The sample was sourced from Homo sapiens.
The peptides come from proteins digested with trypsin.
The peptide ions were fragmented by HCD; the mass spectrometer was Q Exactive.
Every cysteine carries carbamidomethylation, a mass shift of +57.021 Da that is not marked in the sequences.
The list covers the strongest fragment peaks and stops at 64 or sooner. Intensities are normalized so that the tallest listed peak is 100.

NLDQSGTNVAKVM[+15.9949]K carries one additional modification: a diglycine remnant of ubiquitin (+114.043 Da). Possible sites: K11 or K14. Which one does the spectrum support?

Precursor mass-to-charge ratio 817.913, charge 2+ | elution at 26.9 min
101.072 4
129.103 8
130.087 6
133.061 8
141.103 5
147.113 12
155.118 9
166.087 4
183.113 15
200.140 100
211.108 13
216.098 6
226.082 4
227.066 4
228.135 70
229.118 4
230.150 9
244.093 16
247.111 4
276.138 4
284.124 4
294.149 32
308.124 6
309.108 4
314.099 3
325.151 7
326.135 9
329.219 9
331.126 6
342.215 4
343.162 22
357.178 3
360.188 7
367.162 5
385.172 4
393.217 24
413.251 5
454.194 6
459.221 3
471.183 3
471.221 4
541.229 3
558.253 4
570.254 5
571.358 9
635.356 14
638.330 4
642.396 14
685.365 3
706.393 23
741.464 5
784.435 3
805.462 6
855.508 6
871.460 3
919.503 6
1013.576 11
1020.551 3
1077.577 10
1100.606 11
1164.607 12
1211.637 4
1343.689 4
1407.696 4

K11 is the modified position, so the peptide reads NLDQSGTNVAK[+114.0429]VM[+15.9949]K. Compatible with y1 at 147.113, y2 at 294.149 and y3 at 393.217: K11. Not compatible: K14.

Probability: 0.99
Annotation: y1 at 147.113; y2 at 294.149; y3 at 393.217; y4 at 635.356; y5 at 706.393; y6 at 805.462; y7 at 919.503; y8 at 1020.551; y9 at 1077.577; y10 at 1164.607; y12 at 1407.696; b2 at 228.135; b3 at 343.162; b4 at 471.221; b5 at 558.253; y1-H2O at 129.103; y1-NH3 at 130.087; y2-CH4SO at 230.150; y2-H2O at 276.138; y3-CH4SO at 329.219; y4-CH4SO at 571.358; y5-CH4SO at 642.396; y6-CH4SO at 741.464; y7-CH4SO at 855.508; y9-CH4SO at 1013.576; y10-CH4SO at 1100.606; y11-NH3 2+ at 638.330; y12-CH4SO at 1343.689; b2-NH3 at 211.108; b3-H2O at 325.151; b3-NH3 at 326.135; b4-NH3 at 454.194; b5-NH3 at 541.229; a2 at 200.140; internal QS at 216.098; internal LD at 229.118; internal DQ at 244.093; internal VM[+15.9949] at 247.111; internal DQS at 331.126; internal K[+114.0429]V at 342.215; internal LDQ at 357.178; internal VAK[+114.0429] at 413.251; imm Q at 101.072